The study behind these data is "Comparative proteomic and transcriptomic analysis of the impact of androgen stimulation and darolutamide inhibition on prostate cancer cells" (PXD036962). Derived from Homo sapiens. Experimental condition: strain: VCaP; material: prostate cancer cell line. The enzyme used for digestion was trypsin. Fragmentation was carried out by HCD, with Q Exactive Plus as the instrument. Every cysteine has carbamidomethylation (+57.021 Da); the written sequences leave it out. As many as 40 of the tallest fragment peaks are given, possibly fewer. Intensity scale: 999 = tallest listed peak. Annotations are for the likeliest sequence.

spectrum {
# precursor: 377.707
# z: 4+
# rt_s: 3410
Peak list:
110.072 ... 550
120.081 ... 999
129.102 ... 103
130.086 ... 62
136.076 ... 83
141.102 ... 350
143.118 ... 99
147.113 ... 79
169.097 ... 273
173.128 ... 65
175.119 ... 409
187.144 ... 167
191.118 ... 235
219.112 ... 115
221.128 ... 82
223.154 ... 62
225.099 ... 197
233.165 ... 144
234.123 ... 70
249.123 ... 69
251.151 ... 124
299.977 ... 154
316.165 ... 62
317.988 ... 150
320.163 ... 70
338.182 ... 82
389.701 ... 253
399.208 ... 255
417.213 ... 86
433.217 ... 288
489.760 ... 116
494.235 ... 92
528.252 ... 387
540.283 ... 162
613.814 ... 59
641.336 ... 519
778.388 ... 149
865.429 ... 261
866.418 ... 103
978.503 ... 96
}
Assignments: {"y1 +R": 175.119, "y3 +SH": 399.208, "y4 +E": 528.252, "y5 +L": 641.336, "y6 +H": 778.388, "y6++": 389.701, "y7 +S": 865.429, "y7++": 433.217, "y8 +L": 978.503, "y8++": 489.760, "y9++ +T": 540.283, "y10++ +F": 613.814, "int. PA-CO": 141.102, "int. PA": 169.097, "int. AF-CO": 191.118, "int. AF": 219.112, "int. FT-CO": 221.128, "int. HL-CO": 223.154, "int. SH": 225.099, "int. FT": 249.123, "int. HL": 251.151, "int. PAF": 316.165, "int. AFT": 320.163, "int. LSH": 338.182, "int. PAFT": 417.213, "immonium H": 110.072, "immonium F": 120.081}
Suggested sequence: LPAFTLSHLESHR
Posterior probability: 0.99
Alternative assignments: none
Molecular formula: C68H106N20O19
Matched intensity: 82%
Cleavages seen: 9 of 12
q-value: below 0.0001
Source protein: BOS complex subunit NCLN (NCLN, Q969V3)
Position in protein: 380-392
Taxon: Homo sapiens
Measured neutral mass: 1506.799 Da
Residues the ladder does not order: L1-A3, S11-H12